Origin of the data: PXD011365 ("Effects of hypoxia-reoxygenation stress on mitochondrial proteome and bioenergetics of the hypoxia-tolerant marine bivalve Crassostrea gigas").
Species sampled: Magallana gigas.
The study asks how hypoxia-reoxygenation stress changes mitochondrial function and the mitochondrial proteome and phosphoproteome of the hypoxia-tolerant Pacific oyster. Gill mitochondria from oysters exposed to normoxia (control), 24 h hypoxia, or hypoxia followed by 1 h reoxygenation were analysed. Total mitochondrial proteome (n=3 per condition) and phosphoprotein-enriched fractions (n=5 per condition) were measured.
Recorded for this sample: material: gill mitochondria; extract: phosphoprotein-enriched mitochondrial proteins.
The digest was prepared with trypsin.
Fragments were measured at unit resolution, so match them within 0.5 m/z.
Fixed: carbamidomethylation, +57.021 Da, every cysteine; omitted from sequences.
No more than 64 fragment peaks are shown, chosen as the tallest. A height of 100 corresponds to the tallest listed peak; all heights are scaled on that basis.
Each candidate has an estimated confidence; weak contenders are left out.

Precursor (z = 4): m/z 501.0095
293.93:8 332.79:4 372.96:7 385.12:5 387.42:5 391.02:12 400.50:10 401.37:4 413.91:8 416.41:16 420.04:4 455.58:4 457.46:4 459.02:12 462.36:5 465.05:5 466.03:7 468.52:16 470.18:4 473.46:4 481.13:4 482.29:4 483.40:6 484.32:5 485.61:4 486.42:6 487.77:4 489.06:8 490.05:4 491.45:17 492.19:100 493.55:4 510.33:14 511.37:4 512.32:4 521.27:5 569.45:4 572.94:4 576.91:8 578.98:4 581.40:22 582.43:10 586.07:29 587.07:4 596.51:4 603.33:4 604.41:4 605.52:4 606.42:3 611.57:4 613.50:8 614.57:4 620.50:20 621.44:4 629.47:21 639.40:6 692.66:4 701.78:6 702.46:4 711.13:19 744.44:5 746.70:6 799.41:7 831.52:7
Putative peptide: EKVEAKNELESYAYSLK (0.99)
Modifications: none | Formula: C89H141N21O31 | Monoisotopic mass: 2000.0102 Da | Precursor error: -0.7 ppm | Bonds covered: 6 of 16 | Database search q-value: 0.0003
Explained peaks:
293.93 8 none
332.79 4 none
372.96 7 none
385.12 5 none
387.42 5 none
391.02 12 b10+++
400.50 10 b7++
401.37 4 none
413.91 8 none
416.41 16 y7++
420.04 4 none
455.58 4 none
457.46 4 none
459.02 12 none
462.36 5 none
465.05 5 none
466.03 7 none
468.52 16 none
470.18 4 none
473.46 4 none
481.13 4 none
482.29 4 none
483.40 6 none
484.32 5 none
485.61 4 none
486.42 6 b4
487.77 4 none
489.06 8 none
490.05 4 none
491.45 17 none
492.19 100 b13-H2O+++ or y4-H2O
493.55 4 none
510.33 14 y4
511.37 4 y4 isotope
512.32 4 none
521.27 5 none
569.45 4 none
572.94 4 none
576.91 8 none
578.98 4 none
581.40 22 y5
582.43 10 y5 isotope
586.07 29 b10++
587.07 4 none
596.51 4 none
603.33 4 none
604.41 4 none
605.52 4 none
606.42 3 none
611.57 4 none
613.50 8 none
614.57 4 none
620.50 20 b11-H2O++
621.44 4 none
629.47 21 b11++
639.40 6 none
692.66 4 none
701.78 6 none
702.46 4 none
711.13 19 b12++
744.44 5 y6
746.70 6 none
799.41 7 b7
831.52 7 y7